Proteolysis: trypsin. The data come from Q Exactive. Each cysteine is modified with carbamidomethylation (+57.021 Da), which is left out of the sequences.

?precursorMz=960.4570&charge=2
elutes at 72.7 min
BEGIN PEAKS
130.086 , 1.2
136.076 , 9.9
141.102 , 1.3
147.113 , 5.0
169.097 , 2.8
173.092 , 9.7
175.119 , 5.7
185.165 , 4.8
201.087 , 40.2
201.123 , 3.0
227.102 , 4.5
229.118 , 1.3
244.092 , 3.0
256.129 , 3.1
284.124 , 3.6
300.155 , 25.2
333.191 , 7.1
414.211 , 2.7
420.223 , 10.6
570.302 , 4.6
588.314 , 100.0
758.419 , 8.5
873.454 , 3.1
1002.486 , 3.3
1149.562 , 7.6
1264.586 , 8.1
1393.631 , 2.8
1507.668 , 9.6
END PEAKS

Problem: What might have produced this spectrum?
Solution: AEVLNEDFEN[Deamidated]GIPASWK (prob. 99%)

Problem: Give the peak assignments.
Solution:
  130.086 y1-NH3
  141.102 PA-CO internal
  147.113 y1
  169.097 PA internal
  173.092 a2
  201.087 b2
  201.123 EV-CO internal
  229.118 EV internal
  244.092 NE internal
  256.129 PAS internal
  300.155 b3
  333.191 y2
  420.223 y3
  570.302 y5-H2O
  588.314 y5
  758.419 y7
  873.454 y8
  1002.486 y9
  1149.562 y10
  1264.586 y11
  1393.631 y12
  1507.668 y13

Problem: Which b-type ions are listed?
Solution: b2 and b3.